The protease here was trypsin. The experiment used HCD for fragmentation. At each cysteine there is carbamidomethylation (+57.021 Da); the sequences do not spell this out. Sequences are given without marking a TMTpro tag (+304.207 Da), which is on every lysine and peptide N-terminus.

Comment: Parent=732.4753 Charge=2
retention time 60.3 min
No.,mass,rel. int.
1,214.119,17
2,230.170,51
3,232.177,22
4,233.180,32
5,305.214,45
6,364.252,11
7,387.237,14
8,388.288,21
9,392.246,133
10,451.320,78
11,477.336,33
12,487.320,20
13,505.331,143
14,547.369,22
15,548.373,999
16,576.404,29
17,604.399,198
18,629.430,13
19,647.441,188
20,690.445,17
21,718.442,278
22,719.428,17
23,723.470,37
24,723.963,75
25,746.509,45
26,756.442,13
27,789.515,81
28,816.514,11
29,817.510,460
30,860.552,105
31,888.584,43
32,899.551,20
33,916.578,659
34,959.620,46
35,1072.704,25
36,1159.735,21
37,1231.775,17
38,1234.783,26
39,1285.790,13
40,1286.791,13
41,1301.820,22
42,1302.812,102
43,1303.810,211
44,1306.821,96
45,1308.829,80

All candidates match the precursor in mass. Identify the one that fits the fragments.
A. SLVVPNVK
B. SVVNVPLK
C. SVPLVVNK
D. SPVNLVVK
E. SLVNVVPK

E
In terms of matched b and y ions, the counts are 7 for A, 4 for B, 4 for C, 3 for D and 13 for E.

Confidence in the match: 99%
What each peak is: 451.32 y1, 548.37 y2, 647.44 y3, 746.51 y4, 860.55 y5, 959.62 y6, 1072.70 y7, 392.25 b1, 505.33 b2, 604.40 b3, 718.44 b4, 817.51 b5, 916.58 b6, 629.43 y3-H2O, 487.32 b2-H2O, 899.55 b6-NH3, 364.25 a1, 477.34 a2, 576.40 a3, 690.45 a4, 789.52 a5, 888.58 a6, 723.47 prec-H2O 2+, 723.96 prec-NH3 2+, 214.12 internal VN, 305.21 whole tag